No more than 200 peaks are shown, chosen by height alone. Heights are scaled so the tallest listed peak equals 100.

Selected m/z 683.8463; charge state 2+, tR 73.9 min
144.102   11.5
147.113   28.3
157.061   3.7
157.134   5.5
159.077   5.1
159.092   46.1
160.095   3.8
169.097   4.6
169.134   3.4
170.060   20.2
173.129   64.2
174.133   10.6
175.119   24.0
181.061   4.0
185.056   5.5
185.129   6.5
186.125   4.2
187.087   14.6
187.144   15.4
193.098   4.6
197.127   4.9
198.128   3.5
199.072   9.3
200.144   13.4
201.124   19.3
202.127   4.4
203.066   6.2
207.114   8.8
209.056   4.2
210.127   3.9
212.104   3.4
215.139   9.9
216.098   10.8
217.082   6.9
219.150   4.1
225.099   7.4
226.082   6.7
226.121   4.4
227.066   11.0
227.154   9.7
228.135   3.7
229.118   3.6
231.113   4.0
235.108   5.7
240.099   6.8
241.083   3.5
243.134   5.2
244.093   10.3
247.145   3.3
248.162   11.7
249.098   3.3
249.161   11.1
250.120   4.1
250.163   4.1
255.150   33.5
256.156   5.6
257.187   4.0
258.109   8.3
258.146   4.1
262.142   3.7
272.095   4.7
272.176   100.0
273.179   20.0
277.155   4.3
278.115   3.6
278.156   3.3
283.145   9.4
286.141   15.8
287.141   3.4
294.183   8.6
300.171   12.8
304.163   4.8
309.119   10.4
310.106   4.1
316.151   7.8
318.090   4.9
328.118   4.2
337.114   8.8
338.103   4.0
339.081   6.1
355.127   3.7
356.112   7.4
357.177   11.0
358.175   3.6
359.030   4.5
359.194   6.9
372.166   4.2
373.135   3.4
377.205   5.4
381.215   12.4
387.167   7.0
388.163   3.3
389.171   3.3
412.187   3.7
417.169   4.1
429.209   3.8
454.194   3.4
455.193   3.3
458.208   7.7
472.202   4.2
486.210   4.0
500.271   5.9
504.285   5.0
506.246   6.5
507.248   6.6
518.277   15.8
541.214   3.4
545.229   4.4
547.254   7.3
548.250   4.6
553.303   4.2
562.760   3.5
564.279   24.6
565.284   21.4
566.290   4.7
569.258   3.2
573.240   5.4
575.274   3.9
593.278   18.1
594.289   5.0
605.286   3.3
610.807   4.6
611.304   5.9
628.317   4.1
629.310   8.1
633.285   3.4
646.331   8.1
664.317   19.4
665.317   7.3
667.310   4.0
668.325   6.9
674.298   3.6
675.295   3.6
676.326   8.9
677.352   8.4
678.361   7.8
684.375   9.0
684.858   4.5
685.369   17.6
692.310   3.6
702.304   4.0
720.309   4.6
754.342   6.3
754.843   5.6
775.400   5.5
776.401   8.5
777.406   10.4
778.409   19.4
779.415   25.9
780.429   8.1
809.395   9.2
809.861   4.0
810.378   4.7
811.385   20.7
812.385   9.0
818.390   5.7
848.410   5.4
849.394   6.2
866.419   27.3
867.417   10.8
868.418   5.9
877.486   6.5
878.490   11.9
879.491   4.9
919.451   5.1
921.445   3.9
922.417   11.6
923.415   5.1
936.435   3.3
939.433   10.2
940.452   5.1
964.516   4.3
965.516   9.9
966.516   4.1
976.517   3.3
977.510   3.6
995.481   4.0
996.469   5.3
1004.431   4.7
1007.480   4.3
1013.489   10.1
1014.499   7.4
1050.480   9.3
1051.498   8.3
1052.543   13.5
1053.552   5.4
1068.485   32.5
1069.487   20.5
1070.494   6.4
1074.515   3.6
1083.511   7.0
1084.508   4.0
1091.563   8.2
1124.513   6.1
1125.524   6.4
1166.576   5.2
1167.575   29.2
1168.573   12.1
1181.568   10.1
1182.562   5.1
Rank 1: SIDSSVTIPYER (near certain)
PTMs: none
Formula: C59H95N15O22
Calculated monoisotopic mass: 1365.6776 Da
Mass error: +0.3 ppm
Matched intensity: 12%
Bonds covered: 8 of 11
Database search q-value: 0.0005
Peak identities: 173.129 a2+, 174.133 a2+ isotope, 175.119 y1+, 201.124 b2+, 202.127 b2+ isotope, 304.163 y2+, 316.151 b3+, 472.202 b5-H2O+, 547.254 y4-NH3+, 564.279 y4+, 575.274 y10-NH3++, 778.409 y6+, 877.486 y7+, 964.516 y8+, 1166.576 y10+

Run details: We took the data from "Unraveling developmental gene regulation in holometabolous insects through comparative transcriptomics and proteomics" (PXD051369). Sample species: Bombyx mori. Cryo-milled whole animals lysed in LDS/DTT, short NuPAGE gel run, in-gel trypsin digestion, C18 StageTips; 50 cm C18 nanoLC, Orbitrap Exploris 480, positive mode, top-20 DDA; MaxQuant LFQ. Conditions of this sample: material: whole animal; time: egg, freshly laid (white); stage: egg. The digestion used trypsin. Instrument: Orbitrap Exploris 480 (fragmentation by HCD).